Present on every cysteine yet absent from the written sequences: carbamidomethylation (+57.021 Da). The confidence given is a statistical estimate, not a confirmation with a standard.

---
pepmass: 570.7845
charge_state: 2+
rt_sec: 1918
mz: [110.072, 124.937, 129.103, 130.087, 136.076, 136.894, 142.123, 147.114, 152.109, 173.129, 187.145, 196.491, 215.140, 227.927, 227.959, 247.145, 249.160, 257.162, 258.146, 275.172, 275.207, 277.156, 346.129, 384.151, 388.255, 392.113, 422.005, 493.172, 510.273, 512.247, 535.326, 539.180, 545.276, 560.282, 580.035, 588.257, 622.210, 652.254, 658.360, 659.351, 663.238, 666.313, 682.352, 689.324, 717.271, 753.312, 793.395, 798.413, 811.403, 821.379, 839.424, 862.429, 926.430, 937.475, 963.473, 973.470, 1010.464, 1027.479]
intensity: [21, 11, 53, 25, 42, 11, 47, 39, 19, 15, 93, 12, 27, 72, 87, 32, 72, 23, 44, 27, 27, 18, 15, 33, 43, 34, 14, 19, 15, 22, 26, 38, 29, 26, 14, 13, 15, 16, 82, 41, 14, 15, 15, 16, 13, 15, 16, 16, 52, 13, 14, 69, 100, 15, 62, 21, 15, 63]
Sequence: LTDEM[Oxidation]FLQK
How sure: 99%
Elemental formula: C50H81N11O17S
Error: +1.0 ppm
Backbone bonds with an ion: 8 of 8
Source protein: Protein phosphatase 1F (Ppm1f, Q8CGA0)
Protein positions: 234-242
Observed mass: 1139.554 Da
Order not shown by the fragments: none
Identified fragments:
926.43 y7
187.15 a2
862.43 y7-CH4SO
1027.48 y8
129.10 y1-H2O
811.40 y6
258.15 y2-NH3
388.26 y3
147.11 y1
539.18 int(DEM[Oxidation]F)
392.11 int(DEM[Oxidation])
215.14 b2
275.17 y2
535.33 y4
130.09 y1-NH3
257.16 y2-H2O
793.40 y6-H2O
682.35 y5
1010.46 y8-NH3
753.31 b6

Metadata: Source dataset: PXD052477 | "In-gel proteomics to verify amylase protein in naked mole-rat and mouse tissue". The study's record names Mus musculus and Heterocephalus glaber. Digestion was done with trypsin. Acquisition details: instrument Orbitrap Exploris 480, fragmentation HCD.